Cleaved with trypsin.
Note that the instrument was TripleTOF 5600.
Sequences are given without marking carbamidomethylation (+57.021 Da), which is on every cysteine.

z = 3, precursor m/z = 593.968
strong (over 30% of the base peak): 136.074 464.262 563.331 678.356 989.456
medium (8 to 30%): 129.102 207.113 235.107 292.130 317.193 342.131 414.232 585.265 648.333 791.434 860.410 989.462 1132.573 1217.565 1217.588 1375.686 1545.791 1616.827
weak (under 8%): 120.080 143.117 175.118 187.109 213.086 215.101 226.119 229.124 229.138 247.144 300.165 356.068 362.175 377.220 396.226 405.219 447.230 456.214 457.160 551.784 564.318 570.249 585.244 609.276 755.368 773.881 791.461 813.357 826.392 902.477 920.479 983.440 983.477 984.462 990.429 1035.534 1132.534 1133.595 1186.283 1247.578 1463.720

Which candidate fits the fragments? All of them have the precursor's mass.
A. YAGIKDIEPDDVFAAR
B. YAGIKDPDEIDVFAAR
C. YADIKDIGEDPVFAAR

B fits best. Matches among the b and y ions: 18 for A, 23 for B and 10 for C.

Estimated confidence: very high
Annotated peaks: 175.118 [y1], 317.193 [y3], 464.262 [y4], 563.331 [y5], 678.356 [y6], 791.434 [y7], 396.226 [y7^2+], 920.479 [y8], 1132.573 [y10], 1247.578 [y11], 1375.686 [y12], 1545.791 [y14], 1616.827 [y15], 235.107 [b2], 292.130 [b3], 405.219 [b4], 648.333 [b6], 860.410 [b8], 989.456 [b9], 551.784 [b10^2+], 1217.565 [b11], 609.276 [b11^2+], 1463.720 [b13], 300.165 [y3-NH3], 447.230 [y4-NH3], 902.477 [y8-H2O], 207.113 [a2], 377.220 [a4], 187.109 [internal DV-CO], 213.086 [internal DP], 215.101 [internal DV], 247.144 [internal VF], 342.131 [internal PDE], 414.232 [internal GIKD], 120.080 [Imm-F], 136.074 [Imm-Y]